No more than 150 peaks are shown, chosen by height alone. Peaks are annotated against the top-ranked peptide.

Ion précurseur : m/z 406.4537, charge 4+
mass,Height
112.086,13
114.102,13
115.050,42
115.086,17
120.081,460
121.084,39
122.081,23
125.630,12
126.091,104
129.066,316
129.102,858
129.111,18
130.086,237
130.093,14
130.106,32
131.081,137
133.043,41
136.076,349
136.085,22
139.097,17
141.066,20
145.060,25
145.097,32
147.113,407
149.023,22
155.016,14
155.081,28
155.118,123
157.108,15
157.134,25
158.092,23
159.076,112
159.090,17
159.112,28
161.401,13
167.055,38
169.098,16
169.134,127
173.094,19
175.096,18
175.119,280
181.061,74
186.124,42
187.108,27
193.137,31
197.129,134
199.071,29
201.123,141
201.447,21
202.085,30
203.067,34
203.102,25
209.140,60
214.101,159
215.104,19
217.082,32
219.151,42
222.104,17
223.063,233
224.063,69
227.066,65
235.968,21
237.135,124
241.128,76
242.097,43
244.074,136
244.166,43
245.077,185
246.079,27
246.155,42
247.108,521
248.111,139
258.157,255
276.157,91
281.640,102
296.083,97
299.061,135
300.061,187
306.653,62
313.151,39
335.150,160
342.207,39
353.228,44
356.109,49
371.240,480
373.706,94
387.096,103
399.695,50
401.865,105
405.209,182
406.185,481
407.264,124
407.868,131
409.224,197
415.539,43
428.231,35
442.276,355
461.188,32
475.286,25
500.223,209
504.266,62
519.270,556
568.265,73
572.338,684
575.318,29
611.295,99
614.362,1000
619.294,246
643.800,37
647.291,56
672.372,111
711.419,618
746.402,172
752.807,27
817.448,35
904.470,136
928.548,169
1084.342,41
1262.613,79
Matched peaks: y1-H2O (129.102), Imm-F (120.081), y1 (147.113), a7 (619.294), y1-NH3 (130.086), b6 (500.223), y8++ (409.224), y7 (746.402), y9 (904.470), y7++ (373.706), y2 (276.157), y4 (504.266), b7 (647.291), b2 (115.050), Imm-F 13C (121.084), y8 (817.448), Imm-R-NH3 (112.086)
Shortlist:
  GGGRGDFASAGGKDIEK via the M+1 peak (prob. 0.99)
Modified residues: none; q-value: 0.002; Species: Helicobacter pylori; Observed mass: 1621.786 Da (M+1 peak)

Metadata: The sample: organism: Helicobacter pylori. The peptides result from digestion with trypsin.